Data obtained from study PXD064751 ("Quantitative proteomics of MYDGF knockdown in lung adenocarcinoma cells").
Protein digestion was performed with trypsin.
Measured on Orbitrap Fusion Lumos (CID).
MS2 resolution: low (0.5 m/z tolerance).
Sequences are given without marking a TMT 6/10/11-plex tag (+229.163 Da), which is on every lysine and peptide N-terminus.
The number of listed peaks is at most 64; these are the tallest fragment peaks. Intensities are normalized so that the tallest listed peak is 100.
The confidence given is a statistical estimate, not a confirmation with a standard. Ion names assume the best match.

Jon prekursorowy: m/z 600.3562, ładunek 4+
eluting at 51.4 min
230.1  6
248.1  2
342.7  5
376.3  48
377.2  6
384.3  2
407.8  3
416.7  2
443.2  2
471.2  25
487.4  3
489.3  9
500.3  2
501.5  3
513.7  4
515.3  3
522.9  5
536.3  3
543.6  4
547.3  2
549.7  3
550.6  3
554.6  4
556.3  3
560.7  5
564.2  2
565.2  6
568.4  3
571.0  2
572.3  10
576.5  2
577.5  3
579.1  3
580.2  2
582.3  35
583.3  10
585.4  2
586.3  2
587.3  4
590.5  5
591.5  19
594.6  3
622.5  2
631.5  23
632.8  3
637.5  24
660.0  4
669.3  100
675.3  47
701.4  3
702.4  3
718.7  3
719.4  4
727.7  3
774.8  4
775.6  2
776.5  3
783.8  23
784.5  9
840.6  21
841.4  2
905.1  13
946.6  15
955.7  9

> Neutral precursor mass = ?
Multiplying (m/z − 1.00728) by 4 gives a neutral mass of 2397.396 Da.

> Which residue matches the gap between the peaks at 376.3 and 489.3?
The match is leucine or isoleucine (L/I): gap 113.0, residue mass 113.1.

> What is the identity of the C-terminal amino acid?
Lysine, i.e. K.

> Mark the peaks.
y1 = 376.3, y2 = 489.3, y3 = 590.5, b3 = 500.3, b5 = 702.4, b14(2+) = 840.6, b15(2+) = 905.1, b16(2+) = 955.7, y2-18 = 471.2, y3-18 = 572.3, y4-18 = 701.4, b16-18(2+) = 946.6, b13(2+) or y12-18(2+) = 783.8, y1 13C = 377.2

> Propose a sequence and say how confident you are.
AAQTTIETAIHSLIETLK 0.99

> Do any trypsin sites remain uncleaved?
Zero.

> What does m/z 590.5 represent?
m/z: 590.5 | Ion: y3 | Description: the last 3 residues (TLK), charge 1+

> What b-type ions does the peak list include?
b3, b5, b14, b15 and b16.

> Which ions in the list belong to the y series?
y1, y2 and y3.